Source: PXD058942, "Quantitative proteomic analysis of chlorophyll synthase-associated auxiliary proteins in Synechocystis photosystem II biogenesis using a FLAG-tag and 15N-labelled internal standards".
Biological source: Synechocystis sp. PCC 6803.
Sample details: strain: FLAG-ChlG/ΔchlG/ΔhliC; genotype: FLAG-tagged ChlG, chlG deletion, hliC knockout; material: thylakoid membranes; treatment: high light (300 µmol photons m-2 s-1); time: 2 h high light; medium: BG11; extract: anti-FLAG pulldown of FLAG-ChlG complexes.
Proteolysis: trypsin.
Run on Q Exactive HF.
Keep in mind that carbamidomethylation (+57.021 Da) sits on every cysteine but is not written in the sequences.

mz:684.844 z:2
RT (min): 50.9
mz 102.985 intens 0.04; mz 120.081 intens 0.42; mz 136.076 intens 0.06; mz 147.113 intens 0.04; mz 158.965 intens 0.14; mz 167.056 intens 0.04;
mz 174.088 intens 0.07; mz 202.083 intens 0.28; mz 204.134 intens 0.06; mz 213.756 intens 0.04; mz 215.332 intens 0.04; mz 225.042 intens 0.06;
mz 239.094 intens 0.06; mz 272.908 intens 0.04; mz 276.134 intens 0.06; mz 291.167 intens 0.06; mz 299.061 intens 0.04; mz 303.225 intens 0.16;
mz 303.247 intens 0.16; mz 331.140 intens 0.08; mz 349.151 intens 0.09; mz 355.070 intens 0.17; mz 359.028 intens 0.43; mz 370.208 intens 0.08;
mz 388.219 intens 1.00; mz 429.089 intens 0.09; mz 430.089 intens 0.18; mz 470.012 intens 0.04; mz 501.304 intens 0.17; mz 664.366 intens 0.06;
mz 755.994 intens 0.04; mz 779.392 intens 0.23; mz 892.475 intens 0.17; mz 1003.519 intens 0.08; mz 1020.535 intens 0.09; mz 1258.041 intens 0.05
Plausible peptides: {"NSFQLDYLPSGK": "99%"}
Formula: C62H93N15O20
Intensity explained: 63%
Bond coverage: 10 of 11
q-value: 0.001
Source protein: UDP-glucose 4-epimerase (slr1540, P73424)
Protein positions: 283-294
Observed mass: 1367.673 Da
Ions assigned:
mz 102.985 intens 0.04 ?; mz 120.081 intens 0.42 immonium F; mz 136.076 intens 0.06 immonium Y; mz 147.113 intens 0.04 y1; mz 158.965 intens 0.14 ?; mz 167.056 intens 0.04 ?;
mz 174.088 intens 0.07 a2; mz 202.083 intens 0.28 b2; mz 204.134 intens 0.06 y2; mz 213.756 intens 0.04 ?; mz 215.332 intens 0.04 ?; mz 225.042 intens 0.06 ?;
mz 239.094 intens 0.06 ?; mz 272.908 intens 0.04 ?; mz 276.134 intens 0.06 internal-FQ; mz 291.167 intens 0.06 y3; mz 299.061 intens 0.04 ?; mz 303.225 intens 0.16 ?;
mz 303.247 intens 0.16 ?; mz 331.140 intens 0.08 b3-H2O; mz 349.151 intens 0.09 b3; mz 355.070 intens 0.17 ?; mz 359.028 intens 0.43 ?; mz 370.208 intens 0.08 y4-H2O;
mz 388.219 intens 1.00 y4; mz 429.089 intens 0.09 ?; mz 430.089 intens 0.18 ?; mz 470.012 intens 0.04 ?; mz 501.304 intens 0.17 y5; mz 664.366 intens 0.06 y6;
mz 755.994 intens 0.04 ?; mz 779.392 intens 0.23 y7; mz 892.475 intens 0.17 y8; mz 1003.519 intens 0.08 y9-NH3; mz 1020.535 intens 0.09 y9; mz 1258.041 intens 0.05 ?